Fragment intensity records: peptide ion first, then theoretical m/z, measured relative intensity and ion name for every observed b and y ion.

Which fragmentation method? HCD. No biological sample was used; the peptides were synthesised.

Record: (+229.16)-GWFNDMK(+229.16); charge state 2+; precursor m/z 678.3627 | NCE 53
287.192 100 b1
376.276 21 y1
473.271 26 b2
507.316 17 y2
620.339 5 b3
622.343 2 y3
734.382 4 b4
736.386 1 y4
849.409 6 b5
883.455 2 y5

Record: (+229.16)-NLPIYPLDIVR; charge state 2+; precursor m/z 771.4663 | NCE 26
175.119 24 y1
274.187 1 y2
344.213 30 b1
387.271 55 y3
457.297 100 b2
502.298 2 y4
554.350 2 b3
599.863 2 y10++
667.434 12 b4
712.435 12 y6
830.497 26 b5
875.499 7 y7
988.583 3 y8
1040.634 3 b7
1085.635 91 y9
1155.661 36 b8
1198.719 14 y10
1367.814 11 b10

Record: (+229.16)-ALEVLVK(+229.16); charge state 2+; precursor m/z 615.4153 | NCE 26
301.207 80 b1
376.276 98 y1
414.291 64 b2
475.344 63 y2
543.334 100 b3
588.428 89 y3
642.402 87 b4
687.497 74 y4
755.486 70 b5
816.539 69 y5
854.555 69 b6
929.623 77 y6

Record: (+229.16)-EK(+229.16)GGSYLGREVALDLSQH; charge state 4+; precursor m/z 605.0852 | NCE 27
156.077 93 y1
284.135 3 y2
359.213 1 b1
371.167 5 y3
459.276 1 b5++
469.610 5 b9+++
484.251 11 y4
512.624 2 b10+++
540.808 3 b6++
545.647 2 b11+++
569.326 6 b12+++
597.350 7 b7++
599.278 1 y5
607.021 7 b13+++
645.363 100 b14+++
683.058 25 b15+++
712.068 38 b16+++
754.755 42 b17+++
783.400 2 y7
910.028 2 b13++
967.541 9 b14++
1024.083 2 b15++
1067.599 8 b16++

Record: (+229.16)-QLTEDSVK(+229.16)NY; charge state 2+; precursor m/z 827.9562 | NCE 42
358.229 100 b1
471.313 35 b2
572.361 19 b3
653.382 34 y3
680.398 6 b8++
701.403 21 b4
752.450 14 y4
816.430 87 b5
839.482 29 y5
903.462 41 b6
954.509 9 y6
1083.552 11 y7
1184.600 8 y8
1297.684 7 y9

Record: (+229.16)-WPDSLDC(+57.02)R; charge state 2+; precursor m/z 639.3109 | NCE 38
175.119 9 y1
335.150 100 y2
416.250 31 b1
450.177 2 y3
628.329 12 b3
650.293 18 y5
715.361 5 b4
765.320 2 y6
828.445 2 b5
862.372 15 y7
943.472 10 b6

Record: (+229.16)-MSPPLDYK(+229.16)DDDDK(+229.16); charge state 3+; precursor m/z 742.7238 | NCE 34
361.211 67 b1
376.276 77 y1
448.243 80 b2
491.303 40 y2
545.295 3 b3
597.324 8 y6++
606.330 25 y3
678.856 100 y7++
695.894 7 b8++
721.357 22 y4
736.369 9 y8++
753.407 18 b9++
755.432 5 b5
792.911 2 y9++
810.921 19 b10++
836.383 10 y5
841.438 15 y10++
868.434 18 b11++
870.459 36 b6
889.964 43 y11++
925.948 20 b12++
933.480 23 y12++
1033.523 2 b7
1193.641 2 y6
1356.705 2 y7

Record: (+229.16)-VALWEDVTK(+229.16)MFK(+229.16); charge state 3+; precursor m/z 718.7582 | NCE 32
329.239 31 b1
376.276 25 y1
400.276 19 b2
506.325 6 y4++
513.360 19 b3
523.344 12 y2
556.849 19 y5++
606.383 100 y6++
654.385 12 y3
663.896 19 y7++
699.439 6 b4
728.418 12 y8++
750.945 19 b9++
816.465 12 b10++
821.457 31 y9++
828.482 6 b5
877.999 25 y10++
889.999 12 b11++
913.518 56 y11++
943.509 50 b6

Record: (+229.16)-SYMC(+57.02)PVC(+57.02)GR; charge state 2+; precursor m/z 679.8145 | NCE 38
175.119 100 y1
232.140 14 y2
317.202 45 b1
480.266 61 b2
588.292 26 y5
611.306 54 b3
748.323 26 y6
771.337 73 b4
879.363 22 y7
967.458 17 b6
1042.427 23 y8
1184.510 19 b8

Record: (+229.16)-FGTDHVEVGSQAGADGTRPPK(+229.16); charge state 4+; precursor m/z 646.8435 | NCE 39
285.694 3 y3++
376.276 10 y1
377.239 2 b1
394.200 100 b5++
434.260 2 b2
442.779 56 y6++
443.735 18 b6++
473.328 5 y2
500.293 2 y7++
508.256 37 b7++
535.308 3 b3
535.811 2 y8++
557.790 4 b8++
564.322 9 y9++
570.381 16 y3
586.301 3 b9++
599.841 12 y10++
629.817 1 b10++
650.335 65 b4
663.870 5 y11++
707.386 8 y12++
735.897 26 y13++
785.431 12 y14++
787.394 14 b5
849.952 12 y15++
884.552 3 y6
886.462 1 b6
899.486 2 y16++
999.578 1 y7
1015.505 1 b7
1127.637 3 y9
1198.674 2 y10